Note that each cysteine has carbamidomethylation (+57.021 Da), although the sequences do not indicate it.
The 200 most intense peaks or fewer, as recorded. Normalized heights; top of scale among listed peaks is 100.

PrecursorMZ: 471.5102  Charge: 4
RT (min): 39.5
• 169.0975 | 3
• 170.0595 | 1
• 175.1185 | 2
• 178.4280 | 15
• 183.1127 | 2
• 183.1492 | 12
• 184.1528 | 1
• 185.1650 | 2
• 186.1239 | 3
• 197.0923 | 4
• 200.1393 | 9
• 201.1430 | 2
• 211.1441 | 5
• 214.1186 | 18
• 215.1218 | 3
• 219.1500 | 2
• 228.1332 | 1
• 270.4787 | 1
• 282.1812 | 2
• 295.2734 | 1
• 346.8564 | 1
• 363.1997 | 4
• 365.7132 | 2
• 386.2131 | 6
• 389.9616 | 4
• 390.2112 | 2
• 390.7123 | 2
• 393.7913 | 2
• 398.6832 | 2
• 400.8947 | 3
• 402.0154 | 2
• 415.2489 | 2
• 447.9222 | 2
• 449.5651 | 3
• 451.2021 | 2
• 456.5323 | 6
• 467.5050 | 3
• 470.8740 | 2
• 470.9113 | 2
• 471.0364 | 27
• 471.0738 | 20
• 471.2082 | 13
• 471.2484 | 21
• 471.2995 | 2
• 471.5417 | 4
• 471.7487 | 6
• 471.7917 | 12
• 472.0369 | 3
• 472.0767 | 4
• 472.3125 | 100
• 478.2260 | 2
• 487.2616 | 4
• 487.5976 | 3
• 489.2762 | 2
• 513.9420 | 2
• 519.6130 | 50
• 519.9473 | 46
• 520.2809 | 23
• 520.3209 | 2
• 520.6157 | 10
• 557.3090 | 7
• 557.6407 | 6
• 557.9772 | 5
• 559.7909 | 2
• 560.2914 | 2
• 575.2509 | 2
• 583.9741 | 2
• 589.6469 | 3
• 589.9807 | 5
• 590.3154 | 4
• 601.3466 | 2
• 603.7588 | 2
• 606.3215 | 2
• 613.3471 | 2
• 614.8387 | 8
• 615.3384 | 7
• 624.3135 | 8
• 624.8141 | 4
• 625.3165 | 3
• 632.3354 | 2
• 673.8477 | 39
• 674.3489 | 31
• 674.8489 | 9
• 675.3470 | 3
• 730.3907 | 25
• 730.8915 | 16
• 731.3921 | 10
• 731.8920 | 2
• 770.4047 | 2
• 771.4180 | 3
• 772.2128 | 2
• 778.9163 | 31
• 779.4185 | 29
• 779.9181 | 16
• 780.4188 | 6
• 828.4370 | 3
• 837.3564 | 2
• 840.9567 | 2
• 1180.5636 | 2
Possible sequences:
- VNLPIVERPVCKDSTR: 99%
Modifications: only the fixed ones
Molecular formula: C80H139N25O25S
Bond coverage: 10 of 15
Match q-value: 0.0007
Protein: Prothrombin (F2, P00734)
Residues: 526-541
Protein's organism: Homo sapiens
Measured neutral mass: 1882.012 Da
Specificity: one end was not made by the enzyme
Residues the ladder does not order: V1-N2, R8-C11, S14-T15
Peak annotations:
175.12,y1
363.20,y3
478.23,y4
606.32,y5
559.79,y9++
624.31,y10++
673.85,y11++
449.57,y11+++
730.39,y12++
487.26,y12+++
778.92,y13++
519.61,y13+++
389.96,y13++++
557.31,y14+++
214.12,b2
770.40,y13-NH3++
197.09,b2-NH3
186.12,a2
183.15,internal-LP-CO
200.14,internal-NL-CO
211.14,internal-LP
228.13,internal-NL
184.15,internal-LP-CO 13C
201.14,internal-NL-CO 13C
215.12,b2 13C
390.21,y13++++ 13C
487.60,y12+++ 13C
519.95,y13+++ 13C
520.28,y13+++ 13C2
520.62,y13+++ 13C3
557.64,y14+++ 13C
557.98,y14+++ 13C2
560.29,y9++ 13C
624.81,y10++ 13C
625.32,y10++ 13C2
674.35,y11++ 13C
674.85,y11++ 13C2
675.35,y11++ 13C3
730.89,y12++ 13C
731.39,y12++ 13C2
731.89,y12++ 13C3
779.42,y13++ 13C
779.92,y13++ 13C2
780.42,y13++ 13C3

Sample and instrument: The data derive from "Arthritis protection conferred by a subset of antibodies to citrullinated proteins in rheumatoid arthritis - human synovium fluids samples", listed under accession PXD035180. The biological source of the sample is Homo sapiens. Sample conditions: material: synovial fluid, immunoprecipitated; clinical group: rheumatoid arthritis. Cleaved with trypsin. How were the spectra acquired? On Orbitrap Fusion Lumos, using HCD.